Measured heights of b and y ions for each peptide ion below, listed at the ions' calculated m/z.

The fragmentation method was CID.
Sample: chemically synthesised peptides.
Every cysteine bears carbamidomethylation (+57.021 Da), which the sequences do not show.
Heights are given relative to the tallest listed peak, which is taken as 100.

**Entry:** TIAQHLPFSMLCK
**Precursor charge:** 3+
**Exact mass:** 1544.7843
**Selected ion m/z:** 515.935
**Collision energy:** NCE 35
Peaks
147.113	1 [y1]
215.139	7 [b2]
276.138	1 [y4 2+]
276.150	1 [b5 2+]
286.176	1 [b3]
307.143	1 [y2]
319.654	1 [y5 2+]
332.692	2 [b6 2+]
381.219	2 [b7 2+]
393.188	1 [y6 2+]
414.235	1 [b4]
420.228	2 [y3]
441.714	10 [y7 2+]
454.753	2 [b8 2+]
498.256	10 [y8 2+]
498.269	10 [b9 2+]
551.268	3 [y4]
551.294	3 [b5]
563.789	1 [b10 2+]
566.786	3 [y9 2+]
620.331	1 [b11 2+]
630.815	3 [y10 2+]
638.300	4 [y5]
664.378	5 [b6]
666.334	100 [y11 2+]
700.347	1 [b12 2+]
722.876	2 [y12 2+]
761.430	1 [b7]
785.368	1 [y6]
882.421	5 [y7]
908.499	1 [b8]
995.505	1 [y8]
995.531	1 [b9]
1126.571	1 [b10]
1132.564	1 [y9]

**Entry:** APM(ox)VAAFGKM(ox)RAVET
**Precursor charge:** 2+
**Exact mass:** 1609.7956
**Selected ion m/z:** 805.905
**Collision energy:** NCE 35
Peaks
249.108	1 [y2]
316.133	3 [b3]
348.177	1 [y3]
415.201	8 [b4]
419.214	1 [y4]
445.234	1 [b9 2+]
454.237	1 [y8 2+]
486.238	13 [b5]
557.275	12 [b6]
563.290	1 [y10 2+]
575.315	7 [y5]
596.802	8 [b11 2+]
598.808	1 [y11 2+]
632.320	13 [b12 2+]
648.342	5 [y12 2+]
681.855	74 [b13 2+]
704.344	15 [b7]
721.860	31 [y13 2+]
722.350	31 [y6]
746.376	100 [b14 2+]
761.365	7 [b8]
770.387	28 [y14 2+]
850.445	5 [y7]
889.460	5 [b9]
907.467	28 [y8]
1036.495	1 [b10]
1054.535	17 [y9]
1125.572	19 [y10]
1192.597	1 [b11]
1196.609	12 [y11]
1263.634	1 [b12]
1295.678	4 [y12]
1362.702	1 [b13]
1442.713	2 [y13]
1491.745	1 [b14]

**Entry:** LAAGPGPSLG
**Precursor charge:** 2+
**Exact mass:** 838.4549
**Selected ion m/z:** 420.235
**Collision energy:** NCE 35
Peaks
185.128	37 [b2]
189.123	22 [y2]
256.166	55 [b3]
276.155	5 [y3]
313.187	39 [b4]
410.240	17 [b5]
430.230	11 [y5]
467.261	37 [b6]
527.282	58 [y6]
564.314	5 [b7]
584.304	100 [y7]
651.346	40 [b8]
655.341	19 [y8]
726.378	11 [y9]
764.430	20 [b9]